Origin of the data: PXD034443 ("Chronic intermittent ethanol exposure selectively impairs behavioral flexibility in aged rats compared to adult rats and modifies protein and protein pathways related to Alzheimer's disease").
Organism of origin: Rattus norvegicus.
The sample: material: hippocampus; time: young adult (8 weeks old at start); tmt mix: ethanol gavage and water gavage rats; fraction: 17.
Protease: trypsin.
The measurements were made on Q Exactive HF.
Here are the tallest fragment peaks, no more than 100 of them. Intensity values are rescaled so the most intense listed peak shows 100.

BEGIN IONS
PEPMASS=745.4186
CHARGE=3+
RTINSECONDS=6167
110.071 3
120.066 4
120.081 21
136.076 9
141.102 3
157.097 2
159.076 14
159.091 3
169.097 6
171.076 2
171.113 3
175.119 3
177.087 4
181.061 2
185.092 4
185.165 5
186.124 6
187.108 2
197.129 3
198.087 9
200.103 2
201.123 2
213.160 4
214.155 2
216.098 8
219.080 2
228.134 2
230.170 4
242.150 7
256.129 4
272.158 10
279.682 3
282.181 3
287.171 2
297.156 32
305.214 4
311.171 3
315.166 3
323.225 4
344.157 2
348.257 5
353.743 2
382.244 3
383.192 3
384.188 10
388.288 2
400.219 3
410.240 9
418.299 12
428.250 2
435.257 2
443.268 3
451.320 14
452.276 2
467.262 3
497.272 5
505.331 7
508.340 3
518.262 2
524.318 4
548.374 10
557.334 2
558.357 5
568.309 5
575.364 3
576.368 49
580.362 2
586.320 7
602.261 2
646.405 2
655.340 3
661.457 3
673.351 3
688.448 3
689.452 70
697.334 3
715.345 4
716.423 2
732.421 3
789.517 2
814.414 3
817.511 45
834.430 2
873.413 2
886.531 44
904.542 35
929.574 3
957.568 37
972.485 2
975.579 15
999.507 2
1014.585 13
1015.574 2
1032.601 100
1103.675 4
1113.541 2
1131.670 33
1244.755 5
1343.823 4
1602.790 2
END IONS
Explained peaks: 120.066 y1 +T, 177.087 y2 +G, 586.320 y6, 673.351 y7 +S, 418.299 b1 +[TMTpro]-I, 505.331 b2 +S, 576.368 b3 +A, 689.452 b4 +L, 817.511 b5 +Q, 904.542 b6 +S, 975.579 b7 +A, 1032.601 b8 +G, 1131.670 b9 +V, 1244.755 b10 +I, 1343.823 b11 +V, 159.076 y2-H2O, 272.158 y3-H2O, 400.219 y4-H2O, 568.309 y6-H2O, 655.340 y7-H2O, 873.413 y9-H2O, 972.485 y10-H2O, 558.357 b3-H2O, 886.531 b6-H2O, 957.568 b7-H2O, 1014.585 b8-H2O, 1015.574 b8-NH3, 548.374 a3, 661.457 a4, 789.517 a5, 1103.675 a9, 141.102 internal PA-CO, 157.097 internal GV, 169.097 internal PA, 171.113 internal LG, 185.092 internal SP, 185.165 internal VI-CO, 187.108 internal VS, 198.087 internal QS-H2O, 200.103 internal AQ, 213.160 internal VI, 214.155 internal LQ-CO, 216.098 internal QS, 219.080 internal SM, 228.134 internal AGV, 242.150 internal LQ, 256.129 internal SPA, 297.156 internal PAQ, 315.166 internal SAGV, 344.157 internal QSAG, 384.188 internal SPAQ, 410.240 internal PAQL, 467.262 internal PAQLG, 305.214 cleaved tag
Peptide call: [TMTpro]-ISALQSAGVIVSMSPAQLGT, probability 99%
PTMs: a TMTpro tag on the N-terminus | Monoisotopic mass: 2233.2313 Da | Error: +1.2 ppm | Share of listed intensity explained: 81% | Bonds covered: 15 of 19 | From protein: Succinate--CoA ligase [ADP/GDP-forming] subunit alpha, mitochondrial (Suclg1, P13086) | Species: Rattus norvegicus | Specificity: one end was not made by the enzyme | Order taken from the database: S12-M13, P15-L18